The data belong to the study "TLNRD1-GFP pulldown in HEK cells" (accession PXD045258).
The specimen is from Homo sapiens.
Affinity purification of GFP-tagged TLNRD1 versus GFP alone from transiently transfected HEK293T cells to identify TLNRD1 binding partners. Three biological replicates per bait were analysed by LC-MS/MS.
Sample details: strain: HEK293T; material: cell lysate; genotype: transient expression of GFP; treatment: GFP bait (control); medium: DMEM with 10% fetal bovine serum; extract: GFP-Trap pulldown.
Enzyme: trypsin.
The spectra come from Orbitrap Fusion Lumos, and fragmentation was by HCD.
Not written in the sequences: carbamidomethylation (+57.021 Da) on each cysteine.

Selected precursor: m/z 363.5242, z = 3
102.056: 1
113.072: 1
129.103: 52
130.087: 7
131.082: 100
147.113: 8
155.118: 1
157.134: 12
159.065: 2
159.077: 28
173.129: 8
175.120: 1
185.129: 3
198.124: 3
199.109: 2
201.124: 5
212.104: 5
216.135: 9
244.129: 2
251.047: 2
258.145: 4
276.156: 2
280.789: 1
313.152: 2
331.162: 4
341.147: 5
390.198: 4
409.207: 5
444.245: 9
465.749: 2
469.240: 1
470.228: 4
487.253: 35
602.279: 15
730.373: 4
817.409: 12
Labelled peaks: y_1 +R at 175.120 | y_7(2+) at 409.207 | y_8(2+) +L at 465.749 | b_2 +AS at 159.077 | b_7 at 730.373 | a_2 at 131.082 | internal SL-28 at 173.129 | internal SL at 201.124 | imm(E) at 102.056
Peptide call: ASLTELDSPR
P(correct): 95%
Other contenders: none found
Modifications: none; Error: -0.2 ppm; Backbone bonds with an ion: 4 of 9; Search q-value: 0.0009; Protein: Cell cycle checkpoint protein RAD17 (RAD17, O75943); Organism: Homo sapiens; Residues the ladder does not order: A1-S2, T4-D7, S8-P9